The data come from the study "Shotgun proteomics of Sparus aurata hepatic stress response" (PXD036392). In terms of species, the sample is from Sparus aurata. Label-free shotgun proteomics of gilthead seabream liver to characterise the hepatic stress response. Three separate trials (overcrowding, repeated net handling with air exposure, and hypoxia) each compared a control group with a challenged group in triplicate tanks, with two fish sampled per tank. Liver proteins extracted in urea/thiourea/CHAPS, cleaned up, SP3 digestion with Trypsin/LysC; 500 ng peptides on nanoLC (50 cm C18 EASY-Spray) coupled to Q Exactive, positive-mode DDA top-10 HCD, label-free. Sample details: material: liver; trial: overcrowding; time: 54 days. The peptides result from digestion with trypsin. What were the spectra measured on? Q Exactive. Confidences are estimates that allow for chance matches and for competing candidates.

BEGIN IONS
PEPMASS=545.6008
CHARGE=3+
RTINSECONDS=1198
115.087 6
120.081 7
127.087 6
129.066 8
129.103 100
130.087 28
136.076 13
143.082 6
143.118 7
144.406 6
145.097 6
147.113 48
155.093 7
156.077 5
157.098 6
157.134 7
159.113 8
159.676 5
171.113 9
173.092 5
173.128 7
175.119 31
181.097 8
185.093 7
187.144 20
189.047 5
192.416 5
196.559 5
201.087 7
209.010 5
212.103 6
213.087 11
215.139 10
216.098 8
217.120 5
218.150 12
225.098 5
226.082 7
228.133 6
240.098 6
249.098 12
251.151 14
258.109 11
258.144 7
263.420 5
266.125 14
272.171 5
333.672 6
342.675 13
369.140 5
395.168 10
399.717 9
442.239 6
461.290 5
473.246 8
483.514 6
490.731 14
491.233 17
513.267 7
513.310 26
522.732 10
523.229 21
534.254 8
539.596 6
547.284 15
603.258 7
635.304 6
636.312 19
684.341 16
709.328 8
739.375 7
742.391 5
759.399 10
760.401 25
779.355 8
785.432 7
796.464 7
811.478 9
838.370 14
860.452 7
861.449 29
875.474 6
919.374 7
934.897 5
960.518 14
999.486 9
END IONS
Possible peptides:
1. HQEQLSDLHSQNAK: 0.99
Monoisotopic mass: 1633.7808 Da; Bond coverage: 9 of 13; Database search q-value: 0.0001; Protein match: Nucleoprotein TPR (TPR, A0A671WMD6); Location: 673-686; Observed mass: 1633.781 Da; Order taken from the database: H1-Q2, S6-D7, S10-N12
Ion assignments: 129.103 (y1-H2O), 130.087 (y1-NH3), 147.113 (y1), 218.150 (y2), 249.098 (b2-NH3), 266.125 (b2), 333.672 (y6-H2O++), 342.675 (y6++), 395.168 (b3), 442.239 (y4-H2O), 523.229 (b4), 539.596 (p-H2O+++), 547.284 (y5), 636.312 (b5), 684.341 (y6), 709.328 (b12++), 838.370 (b7), 999.486 (y9)